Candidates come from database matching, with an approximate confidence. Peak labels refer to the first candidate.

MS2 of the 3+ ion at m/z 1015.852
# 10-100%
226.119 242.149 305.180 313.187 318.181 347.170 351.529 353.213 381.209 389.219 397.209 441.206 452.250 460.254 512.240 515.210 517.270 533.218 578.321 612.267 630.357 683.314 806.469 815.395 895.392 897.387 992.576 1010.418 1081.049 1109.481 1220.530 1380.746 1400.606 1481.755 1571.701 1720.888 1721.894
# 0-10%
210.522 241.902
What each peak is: y3 381.209, y6 806.469, y8 992.576, y12 1380.746, y13 1481.755, y16 1720.888, y20(2+) 1081.049, b5 533.218, b5-H2O 515.210, b6-H2O 612.267, PAIA internal 353.213, PQSQ internal 441.206, PAIAPQ internal 578.321, y16 iso1 1721.894
Rank 1: DSTQTPAIAPQSQPAATDSSVSVQK(+56.03)LSFK - 35%
Measured neutral mass: 3044.534 Da

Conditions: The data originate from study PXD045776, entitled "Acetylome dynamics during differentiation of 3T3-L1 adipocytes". Material from Mus musculus was analysed. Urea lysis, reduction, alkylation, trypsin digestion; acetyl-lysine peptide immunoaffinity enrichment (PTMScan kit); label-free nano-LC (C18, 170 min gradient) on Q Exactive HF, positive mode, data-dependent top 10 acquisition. Sample conditions: strain: 3T3-L1; material: differentiating adipocyte cells; extract: acetyl-lysine peptide immunoaffinity enrichment. Peptides were generated by digestion with trypsin. Measured on Q Exactive HF.